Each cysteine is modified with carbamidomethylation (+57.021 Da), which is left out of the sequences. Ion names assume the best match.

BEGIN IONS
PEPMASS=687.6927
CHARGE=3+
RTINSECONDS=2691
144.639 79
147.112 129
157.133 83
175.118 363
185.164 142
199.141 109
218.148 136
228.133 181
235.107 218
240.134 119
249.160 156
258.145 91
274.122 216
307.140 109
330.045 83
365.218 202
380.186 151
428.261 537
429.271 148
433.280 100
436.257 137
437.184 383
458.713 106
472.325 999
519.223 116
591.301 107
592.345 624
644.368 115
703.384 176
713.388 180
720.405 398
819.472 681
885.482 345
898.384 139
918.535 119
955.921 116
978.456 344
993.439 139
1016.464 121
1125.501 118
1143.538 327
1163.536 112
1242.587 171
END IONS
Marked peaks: 147.112 (y1) | 218.148 (y2) | 228.133 (internal GVA) | 240.134 (internal VTG-H2O) | 258.145 (internal VTG) | 365.218 (y3) | 436.257 (y4) | 592.345 (y6) | 703.384 (y7-NH3) | 720.405 (y7) | 819.472 (y8) | 918.535 (y9) | 978.456 (b10-H2O) | 1125.501 (b11-H2O) | 1143.538 (b11) | 1242.587 (b12)
Top candidate: KVTGGSYTDSFVVQGVAFAK, 90%
Formula: C94H145N23O29
Theoretical neutral mass: 2060.0579 Da
Share of listed intensity explained: 42%
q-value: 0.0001
Protein's organism: Toxoplasma gondii

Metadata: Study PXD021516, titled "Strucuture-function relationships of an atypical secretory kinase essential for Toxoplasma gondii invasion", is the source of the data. Sample source (organism): Toxoplasma gondii GT1. RON4 immunoprecipitate run into SDS-PAGE gel, in-gel trypsin digestion, nanoLC (Easy nLC 1000, C18) on Q Exactive Plus Orbitrap. Digest: trypsin. What were the spectra measured on? Q Exactive Plus.